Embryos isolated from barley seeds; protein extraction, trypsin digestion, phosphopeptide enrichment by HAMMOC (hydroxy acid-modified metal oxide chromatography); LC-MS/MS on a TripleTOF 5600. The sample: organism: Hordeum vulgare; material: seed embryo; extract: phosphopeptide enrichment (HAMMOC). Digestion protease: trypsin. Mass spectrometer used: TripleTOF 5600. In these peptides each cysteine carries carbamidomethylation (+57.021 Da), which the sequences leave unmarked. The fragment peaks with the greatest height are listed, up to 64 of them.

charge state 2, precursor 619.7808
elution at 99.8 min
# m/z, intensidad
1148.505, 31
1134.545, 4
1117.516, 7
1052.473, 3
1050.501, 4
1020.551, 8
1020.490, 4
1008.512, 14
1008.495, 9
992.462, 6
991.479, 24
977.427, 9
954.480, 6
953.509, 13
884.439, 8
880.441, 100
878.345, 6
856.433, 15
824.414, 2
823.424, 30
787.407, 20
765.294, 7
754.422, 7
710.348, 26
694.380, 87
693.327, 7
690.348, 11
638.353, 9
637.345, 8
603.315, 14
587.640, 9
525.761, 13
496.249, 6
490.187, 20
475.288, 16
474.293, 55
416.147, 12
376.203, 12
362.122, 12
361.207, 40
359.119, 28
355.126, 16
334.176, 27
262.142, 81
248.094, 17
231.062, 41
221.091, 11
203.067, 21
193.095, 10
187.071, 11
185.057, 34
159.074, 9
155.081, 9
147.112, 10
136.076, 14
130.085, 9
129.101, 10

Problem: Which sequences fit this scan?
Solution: DDQGEGYLVDK [high, 99%]

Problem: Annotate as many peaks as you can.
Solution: y1-H2O (129.10); y1-NH3 (130.09); imm(Y) (136.08); y1 (147.11); internal-GE (187.07); a2 (203.07); internal-GY (221.09); b2 (231.06); y2 (262.14); internal-GYL (334.18); b3 (359.12); y3 (361.21); b4 (416.15); y4 (474.29); y9-NH3 2+ (496.25); y5 (637.35); y6 (694.38); y7 (823.42); b8 (878.35); y8 (880.44); b9 (977.43); y9-NH3 (991.48); y9 (1008.50)

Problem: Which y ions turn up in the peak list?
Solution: y1, y2, y3, y4, y5, y6, y7, y8 and y9.

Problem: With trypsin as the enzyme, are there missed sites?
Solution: No.

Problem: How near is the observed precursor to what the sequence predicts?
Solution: Theory gives m/z 619.7804; the error is then +0.6 ppm.